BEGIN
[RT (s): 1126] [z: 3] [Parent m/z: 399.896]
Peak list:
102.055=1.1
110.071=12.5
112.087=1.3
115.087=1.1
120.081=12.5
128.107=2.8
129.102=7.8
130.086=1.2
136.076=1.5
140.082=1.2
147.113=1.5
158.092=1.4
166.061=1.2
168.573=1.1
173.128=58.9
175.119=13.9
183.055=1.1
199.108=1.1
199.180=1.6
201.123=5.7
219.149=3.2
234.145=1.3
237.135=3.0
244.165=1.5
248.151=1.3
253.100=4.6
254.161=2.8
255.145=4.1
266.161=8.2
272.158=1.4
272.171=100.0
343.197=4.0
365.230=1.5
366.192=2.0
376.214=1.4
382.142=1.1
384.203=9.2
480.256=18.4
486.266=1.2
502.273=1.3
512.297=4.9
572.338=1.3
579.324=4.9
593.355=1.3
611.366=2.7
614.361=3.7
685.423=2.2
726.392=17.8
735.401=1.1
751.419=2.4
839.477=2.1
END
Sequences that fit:
- SLFVHKVDPR - 0.99
PTMs: none
Calculated mass: 1196.6666 Da
Intensity explained: 78%
Bond coverage: 6 of 9
Source protein: Protein NipSnap homolog 1 (NIPSNAP1, Q9BPW8)
Position in protein: 46-55
Species: Homo sapiens
Order taken from the database: S1-L2, F3-V4, V7-D8
Peak identities:
272.171 → y_2
173.128 → a_2
480.256 → int. HKVD
175.119 → y_1
120.081 → imm. F
110.071 → imm. H
384.203 → int. FVH
266.161 → int. HK
201.123 → b_2
512.297 → int. FVHK
255.145 → y_2-NH3
343.197 → int. KVD
614.361 → y_5
237.135 → int. VH
254.161 → y_2-H2O
751.419 → y_6
365.230 → int. VHK
376.214 → y_6++
158.092 → y_1-NH3
112.087 → imm. R-NH3
486.266 → y_4

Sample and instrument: Sample species: Homo sapiens. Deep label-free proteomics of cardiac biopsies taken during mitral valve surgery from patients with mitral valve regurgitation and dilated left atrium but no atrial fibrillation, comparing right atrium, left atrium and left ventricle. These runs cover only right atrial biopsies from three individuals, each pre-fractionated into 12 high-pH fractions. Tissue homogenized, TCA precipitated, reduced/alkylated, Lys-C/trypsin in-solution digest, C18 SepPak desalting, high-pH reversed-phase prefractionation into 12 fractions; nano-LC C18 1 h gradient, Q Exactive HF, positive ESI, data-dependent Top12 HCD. Recorded for this sample: material: right atrium biopsy; clinical group: mitral valve regurgitation; fraction: 10. Proteins were subjected to digestion with trypsin. Dissociation method: HCD.